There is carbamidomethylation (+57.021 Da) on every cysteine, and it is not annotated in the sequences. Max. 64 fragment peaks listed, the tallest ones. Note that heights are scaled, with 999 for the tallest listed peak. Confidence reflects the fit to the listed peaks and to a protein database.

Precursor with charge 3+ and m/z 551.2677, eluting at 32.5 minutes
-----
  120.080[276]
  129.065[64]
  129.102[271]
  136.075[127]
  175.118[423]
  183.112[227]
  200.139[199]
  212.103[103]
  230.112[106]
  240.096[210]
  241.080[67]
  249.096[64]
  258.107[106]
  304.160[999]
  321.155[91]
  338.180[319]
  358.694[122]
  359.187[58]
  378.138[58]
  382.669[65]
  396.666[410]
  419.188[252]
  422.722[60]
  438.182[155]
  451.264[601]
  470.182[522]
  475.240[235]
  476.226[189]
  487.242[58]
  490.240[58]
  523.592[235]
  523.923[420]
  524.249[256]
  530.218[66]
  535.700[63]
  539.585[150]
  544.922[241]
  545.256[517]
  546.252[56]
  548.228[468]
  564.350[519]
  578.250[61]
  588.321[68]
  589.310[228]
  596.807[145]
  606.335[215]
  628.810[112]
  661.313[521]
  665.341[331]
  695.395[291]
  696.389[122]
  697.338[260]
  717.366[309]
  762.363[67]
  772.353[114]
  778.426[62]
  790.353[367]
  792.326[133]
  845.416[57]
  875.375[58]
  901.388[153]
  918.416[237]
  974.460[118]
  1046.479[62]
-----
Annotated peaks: 175.118 y(1); 304.160 y(2); 419.188 y(3); 548.228 y(4); 661.313 y(5); 790.353 y(6); 918.416 y(7); 1046.479 y(8); 762.363 y(12)^2; 606.335 b(5); 530.218 y(4)-18; 772.353 y(6)-18; 901.388 y(7)-17; 338.180 b(3)-18; 475.240 b(4)-18; 476.226 b(4)-17; 588.321 b(5)-18; 589.310 b(5)-17; 717.366 b(6)-17; 358.694 b(6)-18^2; 359.187 b(6)-17^2; 845.416 b(7)-17; 422.722 b(7)-18^2; 974.460 b(8)-17; 487.242 b(8)-18^2; 200.139 a(2); 230.112 int QE-28; 240.096 int QE-18; 258.107 int QE
ID: QVQHLQQELEDER [90%]
Modifications: none; Elemental formula: C68H110N22O26; Error: -9.0 ppm; Backbone bonds with an ion: 9 of 12; Observed mass: 1650.781 Da; Residues the ladder does not order: V2-L5

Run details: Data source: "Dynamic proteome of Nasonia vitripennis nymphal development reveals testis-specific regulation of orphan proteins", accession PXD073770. The sample analysed here came from Nasonia vitripennis. Protease for the digest: trypsin. Instrument: Q Exactive HF.